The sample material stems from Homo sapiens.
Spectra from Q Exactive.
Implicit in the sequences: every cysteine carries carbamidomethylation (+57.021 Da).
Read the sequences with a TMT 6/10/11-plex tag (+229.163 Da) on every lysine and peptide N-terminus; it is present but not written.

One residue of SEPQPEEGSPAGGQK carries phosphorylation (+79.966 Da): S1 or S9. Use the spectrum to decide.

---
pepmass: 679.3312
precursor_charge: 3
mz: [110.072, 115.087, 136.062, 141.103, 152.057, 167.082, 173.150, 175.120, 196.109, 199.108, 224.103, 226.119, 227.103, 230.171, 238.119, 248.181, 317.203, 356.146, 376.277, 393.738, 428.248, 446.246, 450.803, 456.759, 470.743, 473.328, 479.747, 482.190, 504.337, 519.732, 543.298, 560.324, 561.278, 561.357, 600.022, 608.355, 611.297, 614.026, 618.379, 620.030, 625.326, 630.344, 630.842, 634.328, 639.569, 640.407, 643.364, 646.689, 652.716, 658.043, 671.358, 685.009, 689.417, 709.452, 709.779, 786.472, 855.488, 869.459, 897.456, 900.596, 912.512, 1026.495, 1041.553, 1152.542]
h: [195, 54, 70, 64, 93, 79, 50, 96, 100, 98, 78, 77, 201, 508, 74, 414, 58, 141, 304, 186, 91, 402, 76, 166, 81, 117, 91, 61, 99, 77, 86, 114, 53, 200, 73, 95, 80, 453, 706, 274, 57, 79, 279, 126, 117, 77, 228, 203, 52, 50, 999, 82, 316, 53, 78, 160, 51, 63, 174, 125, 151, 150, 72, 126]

What is seen for b_2 at 446.246, b_4 at 671.358 and b_6 at 897.456 fits S9 and does not fit S1. The location is S9: SEPQPEEGS[Phospho]PAGGQK.

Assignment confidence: firm
Annotation:
ion	m/z
y_1	376.28
y_2	504.34
y_3	561.36
y_4	618.38
y_5	689.42
y_6	786.47
y_6(2+)	393.74
b_1	317.20
b_2	446.25
b_3	543.30
b_4	671.36
b_6	897.46
b_7	1026.50
y_7-H3PO4	855.49
y_8-H3PO4	912.51
y_8-H3PO4(2+)	456.76
y_9-H3PO4	1041.55
y_11-H3PO4(2+)	634.33
b_9-H3PO4	1152.54
a_4	643.36
a_6	869.46
int(EP-CO)	199.11
int(PQ)	226.12
int(EP)	227.10
int(PEE)	356.15
tag ion	230.17